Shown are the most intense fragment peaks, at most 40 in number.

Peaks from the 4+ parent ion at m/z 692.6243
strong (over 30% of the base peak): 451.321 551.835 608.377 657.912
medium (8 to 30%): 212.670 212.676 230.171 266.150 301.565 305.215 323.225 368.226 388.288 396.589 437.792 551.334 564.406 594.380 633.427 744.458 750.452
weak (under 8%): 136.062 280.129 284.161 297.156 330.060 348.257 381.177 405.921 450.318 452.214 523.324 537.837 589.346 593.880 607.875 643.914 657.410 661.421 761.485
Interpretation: (+304.21)-K(+304.21)HGGGGIVANLS(+79.97)EQS(+79.97)LK(+304.21) - 99%
Mods: a TMTpro tag on the N-terminus, a TMTpro tag on K1, phosphorylation on S12, phosphorylation on S15 and a TMTpro tag on K17 | Elemental formula: C96[13C]21H200N26[15N]6O39P2 | Calculated monoisotopic mass: 2766.4652 Da | Precursor error: +1.0 ppm | Share of listed intensity explained: 58% | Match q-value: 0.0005 | From protein: Protein phosphatase 1 regulatory subunit 7 (Ppp1r7, Q3UM45) | Position in protein: 34-50 | Neutral mass: 2766.468 Da | Order taken from the database: K1-H2, A9-N10, L11-S15
Fragment assignments:
451.321 → y1
564.406 → y2
437.792 → b2++
523.324 → b5++
551.835 → b6++
368.226 → b6+++
608.377 → b7++
405.921 → b7+++
657.912 → b8++
750.452 → b10++
633.427 → y3-H3PO4
761.485 → y4-H3PO4
305.215 → intact tag

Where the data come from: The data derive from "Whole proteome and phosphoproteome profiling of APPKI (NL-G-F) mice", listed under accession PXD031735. The sample is from Mus musculus. Sample details: material: brain. Proteolytic enzyme: trypsin. The measurements used Q Exactive HF as the mass spectrometer and HCD for fragmentation.